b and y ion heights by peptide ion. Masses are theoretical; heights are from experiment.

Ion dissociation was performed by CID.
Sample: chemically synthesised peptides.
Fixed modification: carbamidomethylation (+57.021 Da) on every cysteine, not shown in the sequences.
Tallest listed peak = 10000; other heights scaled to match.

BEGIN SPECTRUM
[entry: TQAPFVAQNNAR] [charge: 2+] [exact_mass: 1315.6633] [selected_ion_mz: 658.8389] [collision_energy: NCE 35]
m/e,Abund,Ion
230.114,2100,b2
246.156,100,y2
301.151,3101,b3
360.199,200,y3
474.242,1000,y4
508.767,4299,y9(2+)
544.286,3999,y10(2+)
545.272,2700,b5
602.300,1500,y5
608.315,100,y11(2+)
644.340,2000,b6
673.338,3899,y6
715.377,600,b7
772.406,1000,y7
843.436,500,b8
919.474,400,y8
957.479,200,b9
1016.527,10000,y9
1071.522,100,b10
1087.564,3601,y10
1142.559,200,b11
END SPECTRUM

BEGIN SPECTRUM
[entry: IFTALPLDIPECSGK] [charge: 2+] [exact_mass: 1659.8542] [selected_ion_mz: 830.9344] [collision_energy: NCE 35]
m/e,Abund,Ion
362.207,100,b3
433.245,800,b4
546.329,1899,b5
558.274,400,y10(2+)
614.816,100,y11(2+)
677.292,2200,y6
700.858,400,y13(2+)
756.465,200,b7
790.376,500,y7
871.492,300,b8
905.403,400,y8
984.576,900,b9
1018.487,100,y9
1115.540,10000,y10
1228.624,600,y11
1299.661,200,y12
1400.709,200,y13
END SPECTRUM

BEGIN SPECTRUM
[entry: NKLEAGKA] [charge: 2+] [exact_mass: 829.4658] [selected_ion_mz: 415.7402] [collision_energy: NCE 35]
m/e,Abund,Ion
218.150,400,y2
243.145,3301,b2
275.171,700,y3
278.658,200,b5(2+)
346.208,3000,y4
356.229,3201,b3
358.719,2100,y7(2+)
371.216,3799,b7(2+)
475.251,4500,y5
485.272,2900,b4
556.309,800,b5
588.335,10000,y6
613.330,1700,b6
716.430,200,y7
741.425,600,b7
END SPECTRUM

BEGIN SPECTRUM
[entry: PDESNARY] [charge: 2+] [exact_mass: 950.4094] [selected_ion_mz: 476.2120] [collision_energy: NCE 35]
m/e,Abund,Ion
182.081,600,y1
213.087,4700,b2
338.182,1300,y2
342.130,2900,b3
385.675,5801,b7(2+)
409.219,1801,y3
429.162,1200,b4
523.262,2400,y4
543.205,300,b5
610.294,6499,y5
614.242,300,b6
739.337,10000,y6
770.343,400,b7
854.364,6099,y7
END SPECTRUM